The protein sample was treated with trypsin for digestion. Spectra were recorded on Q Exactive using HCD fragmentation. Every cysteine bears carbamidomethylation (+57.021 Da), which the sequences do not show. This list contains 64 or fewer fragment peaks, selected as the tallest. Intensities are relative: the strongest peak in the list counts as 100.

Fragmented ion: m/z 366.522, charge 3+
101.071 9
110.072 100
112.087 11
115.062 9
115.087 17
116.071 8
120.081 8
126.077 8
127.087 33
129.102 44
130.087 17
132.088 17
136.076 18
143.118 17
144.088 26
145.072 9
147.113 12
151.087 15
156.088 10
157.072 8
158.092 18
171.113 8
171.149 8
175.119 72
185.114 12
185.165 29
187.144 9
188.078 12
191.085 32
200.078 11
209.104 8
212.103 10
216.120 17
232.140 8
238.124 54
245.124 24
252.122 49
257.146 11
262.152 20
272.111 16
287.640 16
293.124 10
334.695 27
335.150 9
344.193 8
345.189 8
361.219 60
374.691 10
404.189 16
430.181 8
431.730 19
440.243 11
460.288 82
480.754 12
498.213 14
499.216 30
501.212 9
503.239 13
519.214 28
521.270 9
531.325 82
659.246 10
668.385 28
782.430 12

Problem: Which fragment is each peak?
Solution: immonium H at 110.07; immonium R-NH3 at 112.09; int. AV-CO at 143.12; y1-NH3+ at 158.09; int. AV at 171.11; y1+ at 175.12; a2+ at 191.09; int. HA at 209.10; int. PN at 212.10; y2-NH3+ at 245.12; y2+ at 262.15; y6++ at 334.70; y3-NH3+ at 344.19; precursor-CH4SO+++ at 345.19; y3+ at 361.22; y8-NH3++ at 431.73; y8++ at 440.24; y4+ at 460.29; b5-CH4SO+ at 503.24; y5+ at 531.33; y6+ at 668.39; y7+ at 782.43

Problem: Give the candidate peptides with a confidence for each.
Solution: M[Oxidation]APNHAVVSR (prob. 0.99)

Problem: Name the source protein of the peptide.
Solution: Lactotransferrin (LTF, P02788, Homo sapiens), residues 612 to 621.

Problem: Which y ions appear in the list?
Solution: y1, y2, y3, y4, y5, y6, y7 and y8.